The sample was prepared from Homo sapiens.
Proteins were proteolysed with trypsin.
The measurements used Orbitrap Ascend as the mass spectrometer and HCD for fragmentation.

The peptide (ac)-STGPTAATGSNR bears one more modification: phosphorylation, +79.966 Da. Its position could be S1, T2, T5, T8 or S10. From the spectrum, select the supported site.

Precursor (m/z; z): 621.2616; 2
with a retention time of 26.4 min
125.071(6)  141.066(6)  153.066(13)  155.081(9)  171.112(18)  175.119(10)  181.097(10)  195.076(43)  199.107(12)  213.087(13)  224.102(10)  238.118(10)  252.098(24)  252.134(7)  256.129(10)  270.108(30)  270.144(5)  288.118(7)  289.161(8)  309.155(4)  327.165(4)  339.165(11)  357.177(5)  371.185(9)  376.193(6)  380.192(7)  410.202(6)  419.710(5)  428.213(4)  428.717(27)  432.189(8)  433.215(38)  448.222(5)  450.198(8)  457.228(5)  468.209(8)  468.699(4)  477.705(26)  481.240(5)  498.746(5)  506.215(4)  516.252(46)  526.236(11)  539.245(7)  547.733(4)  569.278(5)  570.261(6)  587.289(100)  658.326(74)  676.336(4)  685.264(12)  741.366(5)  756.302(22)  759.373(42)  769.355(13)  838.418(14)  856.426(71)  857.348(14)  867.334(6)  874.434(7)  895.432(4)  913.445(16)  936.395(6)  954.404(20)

Agreement with y3 at 376.193 and y4 at 433.215 is found for T8 but not for S10. The fragment evidence, y6 at 685.264 and y7 at 756.302, agrees with T8 but not with T5. With the modification on T8 there is a fit to y9^2 at 477.705, y7 at 756.302 and y9 at 954.404; with it on T2 there is not. The residue carrying it is T8: (ac)-STGPTAAT(ph)GSNR.

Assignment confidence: 95%
Peak annotations: 155.081 -> GP internal | 171.112 -> PT-CO internal | 175.119 -> y1 | 181.097 -> PT-H2O internal | 199.107 -> PT internal | 213.087 -> b2-H2O | 238.118 -> TGP-H2O internal | 252.134 -> PTA-H2O internal | 256.129 -> TGP internal | 270.108 -> b3-H2O | 270.144 -> PTA internal | 288.118 -> b3 | 289.161 -> y2 | 327.165 -> GPTA internal | 357.177 -> TGPT internal | 376.193 -> y3 | 380.192 -> y8-H3PO4^2 | 428.717 -> y9-H3PO4^2 | 433.215 -> y4 | 457.228 -> y10-H3PO4^2 | 468.209 -> b5-H2O | 468.699 -> y9-H2O^2 | 477.705 -> y9^2 | 506.215 -> y10^2 | 516.252 -> y5-H3PO4 | 539.245 -> b6-H2O | 547.733 -> y11-H2O^2 | 587.289 -> y6-H3PO4 | 658.326 -> y7-H3PO4 | 685.264 -> y6 | 756.302 -> y7 | 759.373 -> y8-H3PO4 | 856.426 -> y9-H3PO4 | 857.348 -> y8 | 913.445 -> y10-H3PO4 | 936.395 -> y9-H2O | 954.404 -> y9